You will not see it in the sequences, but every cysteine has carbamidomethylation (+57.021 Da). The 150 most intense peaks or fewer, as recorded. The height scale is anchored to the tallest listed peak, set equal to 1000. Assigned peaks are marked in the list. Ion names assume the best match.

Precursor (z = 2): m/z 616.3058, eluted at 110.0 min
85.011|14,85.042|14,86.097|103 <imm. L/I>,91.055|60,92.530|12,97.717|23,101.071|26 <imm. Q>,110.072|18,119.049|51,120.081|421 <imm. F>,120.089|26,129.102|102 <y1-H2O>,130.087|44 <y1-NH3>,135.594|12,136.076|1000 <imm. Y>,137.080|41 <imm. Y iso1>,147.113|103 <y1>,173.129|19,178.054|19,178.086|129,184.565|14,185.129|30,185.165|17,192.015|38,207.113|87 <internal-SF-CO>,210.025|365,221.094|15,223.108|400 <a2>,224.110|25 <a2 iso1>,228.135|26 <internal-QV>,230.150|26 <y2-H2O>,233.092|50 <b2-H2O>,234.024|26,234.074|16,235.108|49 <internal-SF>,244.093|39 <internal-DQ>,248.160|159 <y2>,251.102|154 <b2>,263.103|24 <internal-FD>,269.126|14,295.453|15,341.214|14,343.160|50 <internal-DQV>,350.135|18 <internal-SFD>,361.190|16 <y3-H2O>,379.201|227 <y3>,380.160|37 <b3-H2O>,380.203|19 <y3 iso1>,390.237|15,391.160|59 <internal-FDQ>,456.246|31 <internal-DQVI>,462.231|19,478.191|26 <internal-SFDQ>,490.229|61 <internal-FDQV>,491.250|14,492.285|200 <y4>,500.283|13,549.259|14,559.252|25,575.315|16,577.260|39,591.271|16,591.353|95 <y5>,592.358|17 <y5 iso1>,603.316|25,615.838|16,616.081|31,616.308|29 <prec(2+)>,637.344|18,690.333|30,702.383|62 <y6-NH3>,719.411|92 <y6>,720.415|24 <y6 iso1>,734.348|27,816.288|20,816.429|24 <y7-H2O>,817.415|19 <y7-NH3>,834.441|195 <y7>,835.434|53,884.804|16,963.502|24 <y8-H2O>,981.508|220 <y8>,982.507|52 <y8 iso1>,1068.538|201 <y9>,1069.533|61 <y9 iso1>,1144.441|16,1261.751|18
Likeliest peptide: YSFDQVIMTK (prob. 0.99)
Chemical formula: C56H86N12O17S
Precursor error: +1.3 ppm
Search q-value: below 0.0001
Order not shown by the fragments: none

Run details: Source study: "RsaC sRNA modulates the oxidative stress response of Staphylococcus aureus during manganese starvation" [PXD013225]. Species of origin: Staphylococcus aureus. Recorded for this sample: material: cytoplasmic proteins; method: label-free nanoLC-MS/MS. Peptides were generated by digestion with trypsin.